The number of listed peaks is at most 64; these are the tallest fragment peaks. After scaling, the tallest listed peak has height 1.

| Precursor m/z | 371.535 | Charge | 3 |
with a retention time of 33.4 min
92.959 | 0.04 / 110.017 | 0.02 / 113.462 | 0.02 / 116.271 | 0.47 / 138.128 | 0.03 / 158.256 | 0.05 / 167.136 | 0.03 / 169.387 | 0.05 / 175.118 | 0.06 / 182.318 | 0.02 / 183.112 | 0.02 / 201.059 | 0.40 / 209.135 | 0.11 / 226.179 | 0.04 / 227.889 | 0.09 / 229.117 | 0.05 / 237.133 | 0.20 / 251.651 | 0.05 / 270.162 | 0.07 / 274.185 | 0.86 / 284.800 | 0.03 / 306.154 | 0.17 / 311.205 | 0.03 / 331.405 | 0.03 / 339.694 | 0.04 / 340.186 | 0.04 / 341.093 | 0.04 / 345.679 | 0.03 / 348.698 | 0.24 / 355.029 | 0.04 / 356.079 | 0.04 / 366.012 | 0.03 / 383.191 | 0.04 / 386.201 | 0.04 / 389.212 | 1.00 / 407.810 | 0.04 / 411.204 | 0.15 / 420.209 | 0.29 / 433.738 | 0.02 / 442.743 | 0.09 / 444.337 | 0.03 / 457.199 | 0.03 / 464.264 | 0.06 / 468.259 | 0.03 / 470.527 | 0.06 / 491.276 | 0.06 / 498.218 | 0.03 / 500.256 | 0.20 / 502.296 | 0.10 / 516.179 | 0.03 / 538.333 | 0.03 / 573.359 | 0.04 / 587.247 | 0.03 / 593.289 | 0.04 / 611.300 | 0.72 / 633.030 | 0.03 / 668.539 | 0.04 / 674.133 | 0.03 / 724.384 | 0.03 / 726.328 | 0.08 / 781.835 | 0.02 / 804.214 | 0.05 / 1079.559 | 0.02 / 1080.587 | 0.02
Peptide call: LDLATN(-nh3)IDVR
Probability correct: 70%
Also possible: anything else 30%
Neutral mass: 1111.583 Da
Assignments: y1 +R = 175.12, y2 +V = 274.19, y3 +D = 389.21, y4 +I = 502.30, y4²⁺ = 251.65, y7²⁺ +ATN(-nh3) = 386.20, y8²⁺ +L = 442.74, y9²⁺ +D = 500.26, b2 +LD = 229.12, b6 = 611.30, b7 +I = 724.38, y8-H2O²⁺ = 433.74, b6-H2O = 593.29, LATN(-nh3) internal = 383.19

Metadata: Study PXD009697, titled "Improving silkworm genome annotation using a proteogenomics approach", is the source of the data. The sample was obtained from Bombyx mori. enzyme=trypsin. Analysis was carried out on LTQ Orbitrap.